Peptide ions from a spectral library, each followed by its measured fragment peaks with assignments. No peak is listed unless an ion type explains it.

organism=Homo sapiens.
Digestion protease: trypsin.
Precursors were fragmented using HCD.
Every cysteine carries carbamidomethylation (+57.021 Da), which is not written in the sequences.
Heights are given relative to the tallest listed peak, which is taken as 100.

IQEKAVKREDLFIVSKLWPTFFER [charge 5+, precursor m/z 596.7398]
x 120.082 I 85 assignment Imm-F
x 159.093 I 23 assignment Imm-W
x 175.120 I 41 assignment y1
x 216.136 I 27 assignment SK internal
x 225.125 I 11 assignment b2-NH3
x 226.122 I 9 assignment y3++
x 242.152 I 24 assignment b2
x 300.172 I 9 assignment LW internal
x 304.163 I 20 assignment y2
x 311.209 I 12 assignment SKL-H2O internal
x 329.220 I 9 assignment SKL internal
x 451.233 I 66 assignment y3
x 515.305 I 21 assignment SKLW internal
x 590.831 I 11 assignment b10-NH3++
x 647.369 I 9 assignment b11-NH3++
x 655.872 I 24 assignment b11++
x 656.377 I 26 assignment b11++ 13C
x 699.348 I 31 assignment y5
x 720.409 I 14 assignment b12-H2O++
x 720.904 I 15 assignment b12-NH3++
x 729.415 I 100 assignment b12++
x 778.393 I 43 assignment y6-H2O
x 785.958 I 41 assignment b13++
x 796.405 I 85 assignment y6
x 835.490 I 19 assignment b14++
x 835.993 I 22 assignment b14++ 13C
x 879.012 I 8 assignment b15++
x 879.511 I 13 assignment b15++ 13C
x 964.472 I 17 assignment y7-H2O
x 982.481 I 38 assignment y7
x 1077.567 I 10 assignment y8-H2O
x 1095.575 I 18 assignment y8
Estimated confidence: almost certain

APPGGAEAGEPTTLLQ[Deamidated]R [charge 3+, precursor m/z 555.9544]
x 141.103 I 18 assignment a2
x 169.097 I 19 assignment b2
x 171.113 I 4 assignment PT-CO internal
x 175.119 I 5 assignment y1
x 187.072 I 16 assignment GE internal
x 199.108 I 7 assignment PT internal
x 258.108 I 4 assignment GAE internal
x 304.161 I 3 assignment y2
x 406.238 I 4 assignment y7-H2O++
x 415.243 I 100 assignment y7++
x 417.247 I 18 assignment y3
x 451.230 I 3 assignment b6
x 530.330 I 14 assignment y4
x 549.949 I 13 assignment p-H2O+++
x 580.273 I 14 assignment b7
x 631.378 I 27 assignment y5
x 651.307 I 15 assignment b8
x 708.331 I 24 assignment b9
x 732.429 I 16 assignment y6
x 740.377 I 22 assignment y15-H2O++
x 811.467 I 9 assignment y7-H2O
x 829.478 I 59 assignment y7
x 837.377 I 57 assignment b10
Estimated confidence: almost certain

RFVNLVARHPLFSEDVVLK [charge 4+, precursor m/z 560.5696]
x 110.070 I 7 assignment Imm-H
x 120.080 I 29 assignment Imm-F
x 129.102 I 16 assignment y1-H2O
x 130.086 I 13 assignment y1-NH3
x 147.112 I 25 assignment y1
x 183.149 I 10 assignment PL-CO internal
x 211.143 I 7 assignment PL internal
x 260.196 I 22 assignment y2
x 304.177 I 5 assignment b2
x 332.109 I 6 assignment SED internal
x 359.264 I 8 assignment y3
x 365.218 I 9 assignment b6++
x 403.248 I 5 assignment b3
x 435.265 I 9 assignment b11+++
x 458.337 I 6 assignment y4
x 478.790 I 15 assignment b8++
x 517.285 I 20 assignment b4
x 538.817 I 5 assignment b9-NH3++
x 547.320 I 100 assignment b9++
x 556.318 I 4 assignment b14+++
x 573.364 I 5 assignment y5
x 573.832 I 7 assignment y10++
x 594.649 I 21 assignment b15+++
x 630.369 I 12 assignment b5
x 652.381 I 12 assignment b11++
x 702.411 I 7 assignment y6
x 755.937 I 9 assignment y13++
x 789.430 I 22 assignment y7
x 891.476 I 24 assignment b15++
x 936.498 I 33 assignment y8
x 940.996 I 12 assignment b16++
Estimated confidence: almost certain

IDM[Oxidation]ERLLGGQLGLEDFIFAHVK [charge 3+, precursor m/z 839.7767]
x 101.071 I 23 assignment Imm-Q
x 110.071 I 16 assignment Imm-H
x 120.081 I 23 assignment Imm-F
x 130.086 I 11 assignment y1-NH3
x 143.118 I 19 assignment LG-CO internal
x 147.112 I 18 assignment y1
x 171.112 I 15 assignment LG internal
x 201.123 I 10 assignment a2
x 215.139 I 10 assignment LE-CO internal
x 229.119 I 15 assignment b2
x 243.109 I 13 assignment GGQ internal
x 243.135 I 12 assignment LE internal
x 246.181 I 15 assignment y2
x 383.239 I 31 assignment y3
x 444.240 I 10 assignment b7++
x 454.274 I 28 assignment y4
x 565.287 I 64 assignment b10++
x 601.345 I 57 assignment y5
x 609.837 I 10 assignment y10++
x 621.830 I 17 assignment b11++
x 650.340 I 39 assignment b12++
x 714.429 I 29 assignment y6
x 774.383 I 19 assignment b6
x 861.498 I 29 assignment y7
x 887.461 I 32 assignment b7
x 959.503 I 10 assignment y8-NH3
x 976.521 I 64 assignment y8
x 1001.509 I 30 assignment b9
x 1087.564 I 14 assignment y9-H2O
x 1105.565 I 92 assignment y9
x 1129.565 I 100 assignment b10
x 1218.655 I 30 assignment y10
x 1242.645 I 24 assignment b11
x 1257.672 I 13 assignment y11-H2O
x 1299.672 I 50 assignment b12
Estimated confidence: almost certain

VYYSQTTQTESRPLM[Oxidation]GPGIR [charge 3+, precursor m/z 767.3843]
x 136.076 I 88 assignment Imm-Y
x 175.119 I 6 assignment y1
x 216.098 I 3 assignment SQ internal
x 223.108 I 5 assignment YS-CO internal
x 235.144 I 100 assignment a2
x 251.103 I 7 assignment YS internal
x 263.139 I 61 assignment b2
x 299.138 I 13 assignment YY-CO internal
x 327.134 I 4 assignment YY internal
x 361.151 I 4 assignment YSQ-H2O internal
x 379.161 I 4 assignment YSQ internal
x 426.202 I 10 assignment b3
x 480.209 I 2 assignment YSQT internal
x 495.223 I 2 assignment b4-H2O
x 499.301 I 5 assignment y5
x 513.237 I 3 assignment b4
x 518.306 I 4 assignment y10-CH4SO++
x 550.305 I 9 assignment y10++
x 614.826 I 5 assignment y11++
x 633.352 I 2 assignment y12-CH4SO++
x 633.853 I 2 assignment y12-CH4SO++ 13C
x 665.350 I 11 assignment y12++
x 697.386 I 3 assignment y13-CH4SO++
x 729.375 I 9 assignment y13++
x 747.902 I 8 assignment y14-CH4SO++
x 779.904 I 24 assignment y14++
x 792.471 I 4 assignment y8-CH4SO
x 798.427 I 17 assignment y15-CH4SO++
x 821.425 I 3 assignment y15-H2O++
x 821.928 I 3 assignment y15-H2O++ 13C
x 830.427 I 40 assignment y15++
x 856.475 I 5 assignment y8
x 862.457 I 9 assignment y16-CH4SO++
x 862.959 I 10 assignment y16-CH4SO++ 13C
x 885.453 I 4 assignment y16-H2O++
x 885.951 I 7 assignment y16-NH3++
x 894.458 I 21 assignment y16++
x 905.974 I 32 assignment y17-CH4SO++
x 928.967 I 6 assignment y17-H2O++
x 929.469 I 9 assignment y17-H2O++ 13C
x 937.973 I 64 assignment y17++
x 987.506 I 38 assignment y18-CH4SO++
x 1010.503 I 6 assignment y18-H2O++
x 1011.000 I 10 assignment y18-NH3++
x 1019.506 I 80 assignment y18++
x 1069.032 I 2 assignment y19-CH4SO++
x 1069.544 I 5 assignment y19-CH4SO++ 13C
x 1101.036 I 8 assignment y19++
Estimated confidence: almost certain